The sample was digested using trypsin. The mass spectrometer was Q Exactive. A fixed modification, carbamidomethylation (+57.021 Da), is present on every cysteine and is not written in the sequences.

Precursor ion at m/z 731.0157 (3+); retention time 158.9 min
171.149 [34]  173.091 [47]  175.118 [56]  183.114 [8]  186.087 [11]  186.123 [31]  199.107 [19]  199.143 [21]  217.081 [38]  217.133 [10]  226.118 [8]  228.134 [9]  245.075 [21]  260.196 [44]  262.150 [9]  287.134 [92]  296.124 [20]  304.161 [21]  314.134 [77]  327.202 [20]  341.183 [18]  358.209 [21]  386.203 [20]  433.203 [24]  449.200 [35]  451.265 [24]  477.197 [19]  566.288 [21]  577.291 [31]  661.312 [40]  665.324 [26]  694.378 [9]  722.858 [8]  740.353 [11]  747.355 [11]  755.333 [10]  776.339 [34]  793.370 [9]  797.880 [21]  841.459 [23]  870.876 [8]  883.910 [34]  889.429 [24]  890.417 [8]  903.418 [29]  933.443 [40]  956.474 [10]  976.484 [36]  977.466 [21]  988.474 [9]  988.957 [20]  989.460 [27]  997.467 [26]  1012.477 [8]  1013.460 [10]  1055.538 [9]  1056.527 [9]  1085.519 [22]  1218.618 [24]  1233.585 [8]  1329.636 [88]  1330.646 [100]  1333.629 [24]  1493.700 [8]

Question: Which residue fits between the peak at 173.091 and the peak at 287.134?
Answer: The match is asparagine (N): gap 114.043, residue mass 114.043.

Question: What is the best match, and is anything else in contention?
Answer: TANVPTDYPFEDFKDIYR
ID confidence: very high, 99%
Also possible: nothing close

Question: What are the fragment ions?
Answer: b2 (173.091) | y1 (175.118) | b3 (287.134) | int(PTD-18) (296.124) | int(PTD) (314.134) | a4 (358.209) | b4 (386.203) | y3 (451.265) | int(PTDY) (477.197) | y4 (566.288) | y10^2 (665.324) | y5 (694.378) | y6 (841.459) | b15^2 (870.876) | y14^2 (903.418) | y7 (956.474) | y8 (1085.519) | y10 (1329.636) | y10 isotope (1330.646)

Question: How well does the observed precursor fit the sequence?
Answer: The computed m/z is 731.0163; the error is therefore -0.8 ppm.

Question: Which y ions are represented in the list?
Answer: y1, y3, y4, y5, y6, y7, y8, y10 and y14.

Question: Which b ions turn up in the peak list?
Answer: b2, b3, b4 and b15.

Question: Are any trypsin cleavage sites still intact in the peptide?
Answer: Cleavage was missed after K14, for a total of 1.